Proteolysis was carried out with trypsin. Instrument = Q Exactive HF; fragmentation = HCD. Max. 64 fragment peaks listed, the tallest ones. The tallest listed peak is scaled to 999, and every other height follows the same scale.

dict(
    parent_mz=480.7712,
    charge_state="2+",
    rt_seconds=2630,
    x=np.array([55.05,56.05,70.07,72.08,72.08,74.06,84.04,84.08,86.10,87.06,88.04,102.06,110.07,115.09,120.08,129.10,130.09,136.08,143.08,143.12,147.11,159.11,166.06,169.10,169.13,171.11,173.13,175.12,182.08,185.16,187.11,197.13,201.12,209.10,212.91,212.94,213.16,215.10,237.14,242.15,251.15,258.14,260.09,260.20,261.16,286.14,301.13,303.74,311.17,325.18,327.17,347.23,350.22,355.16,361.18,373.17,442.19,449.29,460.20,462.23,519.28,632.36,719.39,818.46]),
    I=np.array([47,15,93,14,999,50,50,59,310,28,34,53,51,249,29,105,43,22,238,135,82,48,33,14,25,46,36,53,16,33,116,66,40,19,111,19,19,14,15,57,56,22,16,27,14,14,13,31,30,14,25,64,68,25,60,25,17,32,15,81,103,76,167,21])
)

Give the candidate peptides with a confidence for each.
AAVSLGDSIK (confident, 99%)

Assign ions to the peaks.
147.11 y1 | 260.20 y2 | 347.23 y3 | 519.28 y5 | 632.36 y6 | 719.39 y7 | 818.46 y8 | 143.08 b2 | 242.15 b3 | 129.10 y1-H2O | 130.09 y1-NH3 | 311.17 b4-H2O | 115.09 a2 | 143.12 int(AV-CO) | 159.11 int(VS-CO) | 169.10 int(VS-H2O) | 171.11 int(AV) | 173.13 int(SL-CO) | 187.11 int(VS) | 201.12 int(SL) | 258.14 int(AVS) | 260.09 int(GDS) | 286.14 int(LGD) | 373.17 int(SLGD) | 72.08 imm. V | 84.08 imm. K-NH3 | 86.10 imm. L/I | 88.04 imm. D

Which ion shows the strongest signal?
The identity of the m/z 72.08 peak is imm. V: the immonium ion of valine.

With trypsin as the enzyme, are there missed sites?
Missed cleavages: none.